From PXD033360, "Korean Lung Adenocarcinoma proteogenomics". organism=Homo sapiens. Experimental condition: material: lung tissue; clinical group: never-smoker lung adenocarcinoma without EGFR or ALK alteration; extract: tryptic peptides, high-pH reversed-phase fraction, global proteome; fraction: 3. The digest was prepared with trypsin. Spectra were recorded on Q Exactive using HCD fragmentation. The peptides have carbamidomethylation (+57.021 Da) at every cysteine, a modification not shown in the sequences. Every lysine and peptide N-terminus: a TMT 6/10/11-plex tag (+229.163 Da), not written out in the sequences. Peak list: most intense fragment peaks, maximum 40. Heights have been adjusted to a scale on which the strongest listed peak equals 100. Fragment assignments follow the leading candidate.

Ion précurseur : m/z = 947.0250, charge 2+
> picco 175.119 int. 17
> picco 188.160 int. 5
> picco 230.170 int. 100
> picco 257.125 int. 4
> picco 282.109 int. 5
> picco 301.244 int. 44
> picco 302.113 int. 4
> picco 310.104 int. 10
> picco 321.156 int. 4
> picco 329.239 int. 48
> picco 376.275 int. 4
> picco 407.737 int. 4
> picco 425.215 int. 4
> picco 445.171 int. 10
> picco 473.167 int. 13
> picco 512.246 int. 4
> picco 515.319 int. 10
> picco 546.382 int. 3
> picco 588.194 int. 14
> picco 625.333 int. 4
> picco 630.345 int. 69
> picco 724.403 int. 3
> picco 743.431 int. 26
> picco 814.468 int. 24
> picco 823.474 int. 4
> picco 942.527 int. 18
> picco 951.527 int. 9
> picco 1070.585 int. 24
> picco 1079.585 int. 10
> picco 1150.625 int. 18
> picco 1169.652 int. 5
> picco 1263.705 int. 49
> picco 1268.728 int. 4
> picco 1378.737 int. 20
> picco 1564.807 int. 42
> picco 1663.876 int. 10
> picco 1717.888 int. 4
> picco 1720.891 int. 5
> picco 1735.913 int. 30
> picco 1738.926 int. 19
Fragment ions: y1 +R at 175.119; y3 +SY at 425.215; y4 +S at 512.246; y5 +L at 625.333; y6 +V at 724.403; y7 +V at 823.474; y8 +Q at 951.527; y9 +Q at 1079.585; y10 +A at 1150.625; y11 +L at 1263.705; y12 +D at 1378.737; y13 +W at 1564.807; b1 +V at 329.239; b2 +W at 515.319; b3 +D at 630.345; b4 +L at 743.431; b5 +A at 814.468; b6 +Q at 942.527; b7 +Q at 1070.585; b8 +V at 1169.652; b9 +V at 1268.728; y2-NH3 at 321.156; a1 at 301.244; QQ internal at 257.125; WD internal at 302.113; tag ion at 230.170
Rank 1: VWDLAQQVVLSSYR
ID confidence: confident
Lower-ranked matches: nothing close
Mods: only the fixed ones
Matched intensity: 81%
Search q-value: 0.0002
Organism: Homo sapiens
Precursor neutral mass: 1892.035 Da